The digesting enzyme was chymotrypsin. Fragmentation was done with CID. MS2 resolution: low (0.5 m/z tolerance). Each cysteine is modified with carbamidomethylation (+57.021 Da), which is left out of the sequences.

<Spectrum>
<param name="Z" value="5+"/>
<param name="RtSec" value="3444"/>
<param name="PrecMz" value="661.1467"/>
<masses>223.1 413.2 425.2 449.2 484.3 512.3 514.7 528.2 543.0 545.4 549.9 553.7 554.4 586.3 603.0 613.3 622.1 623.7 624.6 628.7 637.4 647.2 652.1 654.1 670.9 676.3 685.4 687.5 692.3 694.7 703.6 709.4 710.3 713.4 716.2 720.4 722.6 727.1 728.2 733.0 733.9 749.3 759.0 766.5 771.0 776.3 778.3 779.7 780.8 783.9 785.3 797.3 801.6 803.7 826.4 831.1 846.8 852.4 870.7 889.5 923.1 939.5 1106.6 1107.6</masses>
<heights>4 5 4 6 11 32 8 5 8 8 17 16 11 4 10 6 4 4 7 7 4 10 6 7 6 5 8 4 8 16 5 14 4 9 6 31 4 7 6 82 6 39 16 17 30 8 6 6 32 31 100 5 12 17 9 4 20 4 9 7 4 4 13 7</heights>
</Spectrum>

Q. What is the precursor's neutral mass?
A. By the relation M = (m/z − 1.00728) × 5, M is 3300.697 Da.

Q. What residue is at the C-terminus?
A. Phenylalanine, written F.

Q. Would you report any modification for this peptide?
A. No modifications to list.

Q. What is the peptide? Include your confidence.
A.
  VAVEERKAAGSRDVSLAKADAAPDEKVLDSGF 0.99

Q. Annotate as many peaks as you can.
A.
733.0 → b22+++
846.8 → b25+++
549.9 → b11++
803.7 → b24+++
553.7 → y10++
1106.6 → y10+
647.2 → b19+++
870.7 → b17++
826.4 → b16-H2O++ or b16-NH3++
685.4 → b13++ or b20+++
1107.6 → y10+ isotope
528.2 → b5+
425.2 → y4+
223.1 → y2+
637.4 → y6+

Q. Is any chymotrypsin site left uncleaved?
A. Missed cleavages: 2; C-terminal to L16 and L28.

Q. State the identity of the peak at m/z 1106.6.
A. That peak, m/z 1106.6, is y10+: the last 10 residues (PDEKVLDSGF), charge 1+.

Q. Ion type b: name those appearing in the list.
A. b5, b11, b17, b19, b22, b24 and b25.

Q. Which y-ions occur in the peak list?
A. y2, y4, y6 and y10.